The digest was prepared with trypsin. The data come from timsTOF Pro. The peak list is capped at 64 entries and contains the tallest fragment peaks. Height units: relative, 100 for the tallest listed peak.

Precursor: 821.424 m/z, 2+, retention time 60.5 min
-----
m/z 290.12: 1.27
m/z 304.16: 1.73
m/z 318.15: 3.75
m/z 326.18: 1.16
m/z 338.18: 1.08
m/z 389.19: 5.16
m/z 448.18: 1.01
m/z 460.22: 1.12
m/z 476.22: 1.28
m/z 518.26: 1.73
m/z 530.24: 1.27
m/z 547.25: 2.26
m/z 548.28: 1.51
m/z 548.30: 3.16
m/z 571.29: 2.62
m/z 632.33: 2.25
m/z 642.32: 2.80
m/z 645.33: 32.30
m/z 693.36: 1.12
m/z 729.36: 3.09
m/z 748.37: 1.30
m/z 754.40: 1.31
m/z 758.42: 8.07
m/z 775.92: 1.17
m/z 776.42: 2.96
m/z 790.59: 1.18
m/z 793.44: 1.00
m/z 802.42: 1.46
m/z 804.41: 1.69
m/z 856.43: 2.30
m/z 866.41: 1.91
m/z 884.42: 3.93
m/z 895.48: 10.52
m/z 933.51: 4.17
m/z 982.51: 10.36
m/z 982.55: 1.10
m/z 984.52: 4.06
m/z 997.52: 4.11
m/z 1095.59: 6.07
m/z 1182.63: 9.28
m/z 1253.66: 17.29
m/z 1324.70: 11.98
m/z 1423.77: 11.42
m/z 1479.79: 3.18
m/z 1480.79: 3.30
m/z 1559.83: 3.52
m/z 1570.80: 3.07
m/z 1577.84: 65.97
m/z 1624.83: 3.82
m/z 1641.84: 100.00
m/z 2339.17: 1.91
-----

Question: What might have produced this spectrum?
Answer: AM[+15.9949]VAASLSHLPLMER
Estimated confidence: 99%
Alternatives: none

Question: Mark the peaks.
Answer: y2 +ER 304.16, y4 +LM 548.28, y5 +P 645.33, y6 +L 758.42, y7 +H 895.48, y8 +S 982.51, y9 +L 1095.59, y9^2+ 548.30, y10 +S 1182.63, y11 +A 1253.66, y12 +A 1324.70, y13 +V 1423.77, y14 +M[+15.9949] 1570.80, b3 +AM[+15.9949]V 318.15, b4 +A 389.19, b5 +A 460.22, b6 +S 547.25, b9 +LSH 884.42, b10 +L 997.52, b7-H2O 642.32, b8-H2O 729.36, b9-H2O 866.41, b10-CH4SO 933.51, a9 856.43, precursor 1641.84, int LSH 338.18